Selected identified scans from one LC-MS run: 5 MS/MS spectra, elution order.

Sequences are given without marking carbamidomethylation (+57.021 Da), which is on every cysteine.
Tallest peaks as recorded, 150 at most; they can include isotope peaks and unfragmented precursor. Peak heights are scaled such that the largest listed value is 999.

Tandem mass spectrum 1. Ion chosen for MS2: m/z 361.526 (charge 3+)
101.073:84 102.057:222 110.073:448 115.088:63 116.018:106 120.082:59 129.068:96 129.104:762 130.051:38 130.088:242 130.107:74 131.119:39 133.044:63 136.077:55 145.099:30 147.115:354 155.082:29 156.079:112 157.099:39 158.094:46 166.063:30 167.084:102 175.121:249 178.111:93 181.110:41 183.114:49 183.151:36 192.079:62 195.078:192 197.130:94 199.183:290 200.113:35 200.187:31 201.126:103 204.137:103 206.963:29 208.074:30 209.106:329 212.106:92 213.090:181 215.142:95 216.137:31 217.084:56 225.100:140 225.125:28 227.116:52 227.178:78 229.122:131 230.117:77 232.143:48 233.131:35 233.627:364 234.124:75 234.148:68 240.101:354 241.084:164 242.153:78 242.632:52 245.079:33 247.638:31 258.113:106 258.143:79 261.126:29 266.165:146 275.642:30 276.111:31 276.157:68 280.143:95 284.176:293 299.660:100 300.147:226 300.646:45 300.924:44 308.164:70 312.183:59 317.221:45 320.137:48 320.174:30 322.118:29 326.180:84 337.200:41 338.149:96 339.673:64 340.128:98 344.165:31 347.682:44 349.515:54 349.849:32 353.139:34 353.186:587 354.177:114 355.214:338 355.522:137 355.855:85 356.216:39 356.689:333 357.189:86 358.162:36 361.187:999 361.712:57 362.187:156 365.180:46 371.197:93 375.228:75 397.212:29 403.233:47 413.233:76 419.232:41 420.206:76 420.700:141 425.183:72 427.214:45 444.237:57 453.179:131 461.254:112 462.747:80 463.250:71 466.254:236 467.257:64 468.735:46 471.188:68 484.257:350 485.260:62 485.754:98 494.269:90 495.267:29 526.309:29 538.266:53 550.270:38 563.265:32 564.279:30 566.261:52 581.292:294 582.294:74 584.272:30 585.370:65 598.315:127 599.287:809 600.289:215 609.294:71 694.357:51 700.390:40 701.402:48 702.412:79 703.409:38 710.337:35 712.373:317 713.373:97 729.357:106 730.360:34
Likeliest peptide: QEILDEAHK
Est. probability: 0.99
Other candidates: none close
Monoisotopic mass: 1081.5404 Da
Protein: DNA-directed RNA polymerase subunit beta' (rpoC, A0A2R7ZTM7)
Residues: 670-678
Species: Carnobacterium divergens
Precursor neutral mass: 1081.556 Da
Order taken from the database: Q1-E2
Peak labels: a1+ at 101.073, Imm-E at 102.057, Imm-H at 110.073, y1-H2O+ at 129.104, y1-NH3+ at 130.088, y1-H2O+ isotope at 130.107, y1+ at 147.115, y3++ at 178.111, internal-IL-CO at 199.183, internal-IL-CO isotope at 200.187, internal-LD-CO at 201.126, internal-DE-CO at 217.084, internal-IL at 227.178, internal-LD at 229.122, a2+ at 230.117, y4-H2O++ at 233.627, b2-H2O+ at 240.101, b2-NH3+ at 241.084, y4++ at 242.632, internal-DE at 245.079, b2+ at 258.113, y2-H2O+ at 266.165, y2+ at 284.176, y5++ at 300.147, y5++ isotope at 300.646, internal-EAH-H2O at 320.137, internal-EAH at 338.149, y6-H2O++ at 347.682, b3-H2O+ at 353.186, y3+ at 355.214, prec-H2O+++ at 355.522, prec-H2O+++ isotope at 355.855, y3+ isotope at 356.216, y6++ at 356.689, y6++ isotope at 357.189, b3+ at 371.197, y7++ at 413.233, internal-DEAH at 453.179, b8++ at 468.735, y4+ at 484.257, y4+ isotope at 485.260, y5+ at 599.287, y5+ isotope at 600.289, y6-H2O+ at 694.357, y6+ at 712.373, y6+ isotope at 713.373
Looks chimeric with: AHAFCPYSK/3 at m/z 360.84, with b2+ at 209.106, y2+ at 234.148, b3+ at 280.143, y3+ at 397.212, b4+ at 427.214, y4+ at 494.269

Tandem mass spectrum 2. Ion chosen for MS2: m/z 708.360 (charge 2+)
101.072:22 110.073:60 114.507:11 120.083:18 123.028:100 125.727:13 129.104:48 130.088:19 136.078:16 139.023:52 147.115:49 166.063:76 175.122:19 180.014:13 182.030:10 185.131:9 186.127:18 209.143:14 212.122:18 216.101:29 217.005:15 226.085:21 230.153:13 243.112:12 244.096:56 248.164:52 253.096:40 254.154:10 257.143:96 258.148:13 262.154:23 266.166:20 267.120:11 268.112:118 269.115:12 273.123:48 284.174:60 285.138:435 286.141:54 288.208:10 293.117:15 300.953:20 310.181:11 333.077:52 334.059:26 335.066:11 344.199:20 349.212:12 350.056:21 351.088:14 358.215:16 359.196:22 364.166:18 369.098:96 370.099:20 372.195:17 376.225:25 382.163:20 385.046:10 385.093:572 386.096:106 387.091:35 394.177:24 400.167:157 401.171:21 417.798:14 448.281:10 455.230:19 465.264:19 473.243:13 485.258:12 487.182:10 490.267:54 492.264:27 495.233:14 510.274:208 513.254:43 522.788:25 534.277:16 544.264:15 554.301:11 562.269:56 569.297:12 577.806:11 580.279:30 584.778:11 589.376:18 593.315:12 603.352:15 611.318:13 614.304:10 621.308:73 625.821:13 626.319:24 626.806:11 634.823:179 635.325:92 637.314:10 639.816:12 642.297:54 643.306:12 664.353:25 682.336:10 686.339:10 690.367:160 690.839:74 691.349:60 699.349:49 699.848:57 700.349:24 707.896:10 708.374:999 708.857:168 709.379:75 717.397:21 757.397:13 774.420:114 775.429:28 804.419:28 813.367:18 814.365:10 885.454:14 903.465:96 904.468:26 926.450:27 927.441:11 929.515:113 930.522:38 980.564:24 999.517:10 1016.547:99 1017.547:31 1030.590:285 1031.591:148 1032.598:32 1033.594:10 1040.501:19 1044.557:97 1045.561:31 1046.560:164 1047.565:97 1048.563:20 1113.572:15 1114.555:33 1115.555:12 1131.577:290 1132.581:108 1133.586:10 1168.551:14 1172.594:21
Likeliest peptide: FHDLEGNLNQTK
Est. probability: 0.99
Other candidates: none close
Monoisotopic mass: 1414.6841 Da
Protein: Multidrug ABC transporter ATP-binding protein (CKN69_10305, A0A7Z8CXA4)
Residues: 290-301
Species: Carnobacterium divergens
Precursor neutral mass: 1414.705 Da
Order taken from the database: none
Peak labels: Imm-Q at 101.072, Imm-H at 110.073, Imm-F at 120.083, y1-H2O+ at 129.104, y1-NH3+ at 130.088, y1+ at 147.115, y2-H2O+ at 230.153, y2+ at 248.164, a2+ at 257.143, a2+ isotope at 258.148, b2+ at 285.138, b2+ isotope at 286.141, y3-H2O+ at 358.215, y3+ at 376.225, b3+ at 400.167, b3+ isotope at 401.171, y4-NH3+ at 473.243, a4+ at 485.258, y4+ at 490.267, b4+ at 513.254, b10++ at 584.778, y5+ at 603.352, a5+ at 614.304, y11-H2O++ at 625.821, y11++ at 634.823, y11++ isotope at 635.325, b5+ at 642.297, b5+ isotope at 643.306, prec-H2O++ at 699.349, prec-NH3++ at 699.848, prec-NH3++ isotope at 700.349, y6+ at 717.397, y7-NH3+ at 757.397, y7+ at 774.420, y7+ isotope at 775.429, b7+ at 813.367, b7+ isotope at 814.365, y8-H2O+ at 885.454, y8+ at 903.465, y8+ isotope at 904.468, b8+ at 926.450, y9-NH3+ at 999.517, y9+ at 1016.547, y9+ isotope at 1017.547, b9+ at 1040.501, y10-H2O+ at 1113.572, y10-NH3+ at 1114.555, y10-NH3+ isotope at 1115.555, y10+ at 1131.577, y10+ isotope at 1132.581, y10+ 2nd isotope at 1133.586, b10+ at 1168.551

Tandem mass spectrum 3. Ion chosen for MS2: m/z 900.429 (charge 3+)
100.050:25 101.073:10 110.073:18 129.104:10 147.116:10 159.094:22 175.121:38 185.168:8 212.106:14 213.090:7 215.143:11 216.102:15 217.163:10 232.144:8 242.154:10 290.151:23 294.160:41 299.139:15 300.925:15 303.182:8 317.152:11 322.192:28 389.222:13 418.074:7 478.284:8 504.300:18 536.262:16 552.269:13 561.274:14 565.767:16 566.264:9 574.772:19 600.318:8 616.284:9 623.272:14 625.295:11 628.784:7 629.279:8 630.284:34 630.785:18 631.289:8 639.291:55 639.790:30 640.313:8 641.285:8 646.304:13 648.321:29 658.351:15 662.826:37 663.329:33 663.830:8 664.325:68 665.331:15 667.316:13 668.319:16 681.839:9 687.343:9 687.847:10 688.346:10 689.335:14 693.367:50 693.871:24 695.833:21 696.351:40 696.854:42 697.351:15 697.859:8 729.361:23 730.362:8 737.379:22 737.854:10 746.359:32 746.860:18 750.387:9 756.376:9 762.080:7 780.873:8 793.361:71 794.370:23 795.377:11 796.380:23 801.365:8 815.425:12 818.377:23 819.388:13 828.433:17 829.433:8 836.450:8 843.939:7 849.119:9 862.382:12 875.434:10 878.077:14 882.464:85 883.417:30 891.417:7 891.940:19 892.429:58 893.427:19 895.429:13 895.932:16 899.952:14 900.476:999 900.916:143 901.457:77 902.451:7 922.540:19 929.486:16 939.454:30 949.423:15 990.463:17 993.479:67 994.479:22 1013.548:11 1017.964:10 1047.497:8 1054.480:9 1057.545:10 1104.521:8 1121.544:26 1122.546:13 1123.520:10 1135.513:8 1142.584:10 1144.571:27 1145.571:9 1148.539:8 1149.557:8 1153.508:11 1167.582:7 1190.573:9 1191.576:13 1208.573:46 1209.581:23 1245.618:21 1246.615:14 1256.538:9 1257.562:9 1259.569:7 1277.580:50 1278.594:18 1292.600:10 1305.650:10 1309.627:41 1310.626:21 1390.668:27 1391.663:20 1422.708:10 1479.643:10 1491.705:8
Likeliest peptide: VGHPICPNDGTEITSQTVEQM(ox)VDR
Est. probability: 0.99
Other candidates: none close
Monoisotopic mass: 2698.2327 Da
Protein: UvrABC system protein A (uvrA, A0A2R7ZYT8)
Residues: 117-140
Species: Carnobacterium divergens
Precursor neutral mass: 2698.265 Da
Order taken from the database: V1-H3, P4-I5, P7-N8, E19-Q20
Peak labels: Imm-Q at 101.073, Imm-H at 110.073, a2+ at 129.104, y1+ at 175.121, internal-PN at 212.106, internal-IT at 215.143, internal-SQ at 216.102, y2+ at 290.151, b3+ at 294.160, internal-TSQ-H2O at 299.139, internal-TSQ at 317.152, y3+ at 389.222, b5+ at 504.300, y4+ at 536.262, y9-H2O++ at 552.269, y9++ at 561.274, b11-H2O++ at 565.767, b11-H2O++ isotope at 566.264, b11++ at 574.772, y5-CH4SO+ at 600.318, b12-H2O++ at 630.284, b12-H2O++ isotope at 630.785, b12-H2O++ 2nd isotope at 631.289, b12++ at 639.291, b12++ isotope at 639.790, y5-H2O+ at 646.304, b6+ at 664.325, b6+ isotope at 665.331, b13++ at 695.833, y6-CH4SO+ at 729.361, y6-CH4SO+ isotope at 730.362, b14-NH3++ at 737.854, b14++ at 746.359, b14++ isotope at 746.860, b15-H2O++ at 780.873, y6+ at 793.361, y6+ isotope at 794.370, y6+ 2nd isotope at 795.377, y7-CH4SO+ at 828.433, y7-CH4SO+ isotope at 829.433, b8+ at 875.434, y7+ at 892.429, y7+ isotope at 893.427, b17-H2O++ at 895.429, b17-H2O++ isotope at 895.932, y8-CH4SO+ at 929.486, b9+ at 990.463, y8+ at 993.479, y8+ isotope at 994.479, b10+ at 1047.497, y9-CH4SO+ at 1057.545, y9-NH3+ at 1104.521, y9+ at 1121.544, y9+ isotope at 1122.546, y10-CH4SO+ at 1144.571, y10-CH4SO+ isotope at 1145.571, b11+ at 1148.539, y10-H2O+ at 1190.573, y10-H2O+ isotope at 1191.576, y10+ at 1208.573, y10+ isotope at 1209.581, y11-CH4SO+ at 1245.618, y11-CH4SO+ isotope at 1246.615, b12-H2O+ at 1259.569, b12+ at 1277.580, b12+ isotope at 1278.594, y11-NH3+ at 1292.600, y11+ at 1309.627, y11+ isotope at 1310.626, b13+ at 1390.668, b13+ isotope at 1391.663, y12+ at 1422.708, b14+ at 1491.705

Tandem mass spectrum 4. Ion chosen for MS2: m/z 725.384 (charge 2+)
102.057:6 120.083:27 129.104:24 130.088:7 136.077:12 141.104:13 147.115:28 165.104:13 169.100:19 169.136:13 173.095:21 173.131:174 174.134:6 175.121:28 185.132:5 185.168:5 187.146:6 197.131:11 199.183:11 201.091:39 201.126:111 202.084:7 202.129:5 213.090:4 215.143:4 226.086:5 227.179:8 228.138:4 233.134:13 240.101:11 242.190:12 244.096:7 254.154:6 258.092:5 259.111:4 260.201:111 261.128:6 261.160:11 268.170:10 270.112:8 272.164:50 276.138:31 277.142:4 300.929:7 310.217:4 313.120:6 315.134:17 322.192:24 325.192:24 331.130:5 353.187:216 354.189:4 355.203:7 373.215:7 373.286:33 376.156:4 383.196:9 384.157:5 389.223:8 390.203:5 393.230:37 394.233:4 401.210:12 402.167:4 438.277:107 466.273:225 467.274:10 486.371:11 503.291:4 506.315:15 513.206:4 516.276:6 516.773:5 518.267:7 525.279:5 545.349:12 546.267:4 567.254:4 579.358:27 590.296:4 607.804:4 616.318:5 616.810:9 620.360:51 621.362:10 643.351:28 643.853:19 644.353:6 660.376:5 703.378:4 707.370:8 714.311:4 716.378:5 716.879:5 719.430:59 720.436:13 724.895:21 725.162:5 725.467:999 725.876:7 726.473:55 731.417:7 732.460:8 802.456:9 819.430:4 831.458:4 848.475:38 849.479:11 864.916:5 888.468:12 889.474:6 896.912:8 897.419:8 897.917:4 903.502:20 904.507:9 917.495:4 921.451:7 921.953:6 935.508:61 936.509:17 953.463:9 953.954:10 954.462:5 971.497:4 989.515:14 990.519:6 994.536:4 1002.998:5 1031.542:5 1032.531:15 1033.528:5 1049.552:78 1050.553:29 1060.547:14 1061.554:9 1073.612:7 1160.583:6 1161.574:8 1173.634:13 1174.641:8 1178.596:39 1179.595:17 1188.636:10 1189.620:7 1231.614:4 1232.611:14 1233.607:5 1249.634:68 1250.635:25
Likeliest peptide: SIAENSEVNLAFR
Est. probability: 0.99
Other candidates: none close
Monoisotopic mass: 1448.7260 Da
Precursor neutral mass: 1448.753 Da
Order taken from the database: S1-I2
Peak labels: Imm-E at 102.057, Imm-F at 120.083, internal-AE-CO at 173.095, a2+ at 173.131, a2+ isotope at 174.134, y1+ at 175.121, internal-IA at 185.132, internal-AE at 201.091, b2+ at 201.126, internal-NS at 202.084, b2+ isotope at 202.129, internal-EN-H2O at 226.086, internal-NL at 228.138, internal-EN at 244.096, b3-H2O+ at 254.154, b3+ at 272.164, internal-ENS-H2O at 313.120, internal-AEN at 315.134, y2+ at 322.192, internal-ENS at 331.130, a4+ at 373.215, b4-H2O+ at 383.196, y3+ at 393.230, y3+ isotope at 394.233, b4+ at 401.210, internal-AENS at 402.167, y4+ at 506.315, y9-H2O++ at 516.276, y9-H2O++ isotope at 516.773, y9++ at 525.279, y11-H2O++ at 616.318, y11-NH3++ at 616.810, y5+ at 620.360, y5+ isotope at 621.362, b7-NH3+ at 714.311, prec-H2O++ at 716.378, prec-H2O++ isotope at 716.879, y6+ at 719.430, y6+ isotope at 720.436, y7+ at 848.475, y7+ isotope at 849.479, y8-H2O+ at 917.495, y8+ at 935.508, y8+ isotope at 936.509, y9-H2O+ at 1031.542, y9-NH3+ at 1032.531, y9-NH3+ isotope at 1033.528, y9+ at 1049.552, y9+ isotope at 1050.553, y10-H2O+ at 1160.583, y10-NH3+ at 1161.574, y10+ at 1178.596, y10+ isotope at 1179.595, y11-H2O+ at 1231.614, y11-NH3+ at 1232.611, y11-NH3+ isotope at 1233.607, y11+ at 1249.634, y11+ isotope at 1250.635

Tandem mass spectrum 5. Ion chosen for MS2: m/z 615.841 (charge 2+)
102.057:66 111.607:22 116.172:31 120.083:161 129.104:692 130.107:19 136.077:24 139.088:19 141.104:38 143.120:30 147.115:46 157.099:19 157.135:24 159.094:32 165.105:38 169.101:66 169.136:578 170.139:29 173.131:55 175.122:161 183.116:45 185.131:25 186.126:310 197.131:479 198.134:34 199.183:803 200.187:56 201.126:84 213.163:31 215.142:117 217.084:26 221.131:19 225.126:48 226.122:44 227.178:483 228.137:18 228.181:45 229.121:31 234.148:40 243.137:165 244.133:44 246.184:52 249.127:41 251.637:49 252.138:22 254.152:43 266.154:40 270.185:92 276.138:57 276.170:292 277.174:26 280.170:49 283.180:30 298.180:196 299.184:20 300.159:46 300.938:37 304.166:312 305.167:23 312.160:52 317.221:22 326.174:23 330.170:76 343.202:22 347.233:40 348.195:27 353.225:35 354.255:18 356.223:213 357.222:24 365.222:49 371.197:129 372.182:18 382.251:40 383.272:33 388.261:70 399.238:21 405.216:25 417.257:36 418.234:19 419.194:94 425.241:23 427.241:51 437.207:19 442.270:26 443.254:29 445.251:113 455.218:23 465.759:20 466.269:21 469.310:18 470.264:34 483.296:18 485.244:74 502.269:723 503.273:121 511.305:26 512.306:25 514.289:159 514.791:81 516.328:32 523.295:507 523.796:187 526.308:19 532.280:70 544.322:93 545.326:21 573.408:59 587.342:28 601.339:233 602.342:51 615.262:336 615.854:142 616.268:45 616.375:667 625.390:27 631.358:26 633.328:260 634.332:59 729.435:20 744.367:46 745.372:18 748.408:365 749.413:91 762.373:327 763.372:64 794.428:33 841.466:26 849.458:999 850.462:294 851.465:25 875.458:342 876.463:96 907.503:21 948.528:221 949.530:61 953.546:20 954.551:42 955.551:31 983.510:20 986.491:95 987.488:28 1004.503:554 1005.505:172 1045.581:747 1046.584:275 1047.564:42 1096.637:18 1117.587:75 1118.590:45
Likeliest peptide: LLELETLDER
Est. probability: 0.99
Other candidates: none close
Monoisotopic mass: 1229.6503 Da
Protein: ATP-dependent zinc metalloprotease FtsH (ftsH, A0A4R9CGJ7)
Residues: 612-621
Species: Carnobacterium divergens
Precursor neutral mass: 1229.667 Da
Order taken from the database: none
Peak labels: Imm-E at 102.057, y1+ at 175.122, a2+ at 199.183, a2+ isotope at 200.187, b2+ at 227.178, b2+ isotope at 228.181, y2+ at 304.166, y2+ isotope at 305.167, internal-TLD-H2O at 312.160, internal-TLD at 330.170, b3+ at 356.223, internal-ELE at 372.182, y3+ at 419.194, b4+ at 469.310, y4+ at 532.280, y5+ at 633.328, y5+ isotope at 634.332, y6-H2O+ at 744.367, y6-H2O+ isotope at 745.372, y6+ at 762.373, y6+ isotope at 763.372, y7+ at 875.458, y7+ isotope at 876.463, y8-H2O+ at 986.491, y8-H2O+ isotope at 987.488, y8+ at 1004.503, y8+ isotope at 1005.505, y9+ at 1117.587, y9+ isotope at 1118.590

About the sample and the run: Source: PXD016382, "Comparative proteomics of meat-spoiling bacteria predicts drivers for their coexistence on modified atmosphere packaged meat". Sample details: material: bacterial cells; medium: meat simulation medium; time: exponential growth phase. The protein sample was treated with trypsin for digestion. The instrument was Q Exactive HF-X, and the fragmentation method was HCD.